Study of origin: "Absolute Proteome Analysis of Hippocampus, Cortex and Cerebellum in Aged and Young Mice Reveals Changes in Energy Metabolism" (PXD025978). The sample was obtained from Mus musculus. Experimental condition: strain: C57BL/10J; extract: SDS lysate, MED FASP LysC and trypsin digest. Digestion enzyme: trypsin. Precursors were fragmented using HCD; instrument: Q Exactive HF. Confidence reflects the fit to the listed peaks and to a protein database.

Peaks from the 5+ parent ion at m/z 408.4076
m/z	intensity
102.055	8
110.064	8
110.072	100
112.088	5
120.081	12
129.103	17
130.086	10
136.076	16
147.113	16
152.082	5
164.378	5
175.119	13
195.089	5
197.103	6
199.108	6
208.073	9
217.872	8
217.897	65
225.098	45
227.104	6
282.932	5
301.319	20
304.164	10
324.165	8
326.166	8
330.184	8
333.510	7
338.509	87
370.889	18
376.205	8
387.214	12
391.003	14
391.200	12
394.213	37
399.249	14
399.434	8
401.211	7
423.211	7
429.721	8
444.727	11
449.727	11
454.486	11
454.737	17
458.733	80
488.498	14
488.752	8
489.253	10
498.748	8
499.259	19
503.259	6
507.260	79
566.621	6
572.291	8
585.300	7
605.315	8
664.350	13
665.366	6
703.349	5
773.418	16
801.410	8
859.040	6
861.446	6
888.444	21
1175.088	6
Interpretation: SHVFRFNHPEQARQER, 99%
Formula: C88H132N32O25; Intensity explained: 57%; Bond coverage: 10 of 15; Species: Mus musculus; Residues the ladder does not order: F4-N7, A12-Q14
Matched peaks:
102.055	8	Imm-E
110.064	8	n/a
110.072	100	Imm-H
112.088	5	Imm-R-NH3
120.081	12	Imm-F
129.103	17	n/a
130.086	10	n/a
136.076	16	n/a
147.113	16	n/a
152.082	5	n/a
164.378	5	n/a
175.119	13	y1
195.089	5	n/a
197.103	6	a2
199.108	6	internal PE-CO
208.073	9	n/a
217.872	8	n/a
217.897	65	n/a
225.098	45	b2
227.104	6	internal PE
282.932	5	n/a
301.319	20	n/a
304.164	10	y2
324.165	8	b3
326.166	8	n/a
330.184	8	y5 2+
333.510	7	n/a
338.509	87	y8 3+
370.889	18	n/a
376.205	8	n/a
387.214	12	n/a
391.003	14	y15 5+
391.200	12	y15 5+ 13C
394.213	37	y6 2+
399.249	14	n/a
399.434	8	n/a
401.211	7	n/a
423.211	7	n/a
429.721	8	n/a
444.727	11	b7 2+
449.727	11	y7-H2O 2+
454.486	11	n/a
454.737	17	n/a
458.733	80	y7 2+
488.498	14	n/a
488.752	8	n/a
489.253	10	n/a
498.748	8	y8-NH3 2+
499.259	19	n/a
503.259	6	n/a
507.260	79	y8 2+
566.621	6	n/a
572.291	8	y13 3+
585.300	7	n/a
605.315	8	y14 3+
664.350	13	n/a
665.366	6	n/a
703.349	5	n/a
773.418	16	n/a
801.410	8	n/a
859.040	6	n/a
861.446	6	n/a
888.444	21	b7
1175.088	6	n/a